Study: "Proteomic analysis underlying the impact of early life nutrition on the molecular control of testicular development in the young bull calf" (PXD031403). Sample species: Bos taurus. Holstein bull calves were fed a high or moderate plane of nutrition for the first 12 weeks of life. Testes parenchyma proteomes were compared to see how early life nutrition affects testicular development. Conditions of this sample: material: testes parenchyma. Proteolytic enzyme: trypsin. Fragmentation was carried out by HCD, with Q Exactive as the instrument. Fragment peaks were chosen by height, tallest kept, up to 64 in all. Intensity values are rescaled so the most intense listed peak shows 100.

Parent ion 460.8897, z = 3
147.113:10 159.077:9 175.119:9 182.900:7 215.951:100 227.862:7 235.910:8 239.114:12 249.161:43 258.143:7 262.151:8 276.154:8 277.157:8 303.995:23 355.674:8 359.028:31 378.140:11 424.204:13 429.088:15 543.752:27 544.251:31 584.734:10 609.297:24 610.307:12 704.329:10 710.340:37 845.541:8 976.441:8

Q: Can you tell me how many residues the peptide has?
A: 11 residues.

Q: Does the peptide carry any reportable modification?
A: No, none.

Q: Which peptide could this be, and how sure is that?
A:
#1 YLQEHPEAHEK [0.99]

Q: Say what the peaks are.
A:
  147.11 y(1)
  249.16 a(2)
  258.14 y(2)-H2O
  276.15 y(2)
  277.16 b(2)
  355.67 y(6) 2+
  424.20 y(7) 2+
  543.75 y(9)-H2O 2+
  544.25 b(9)-H2O 2+
  609.30 y(10) 2+
  710.34 y(6)
  976.44 y(8)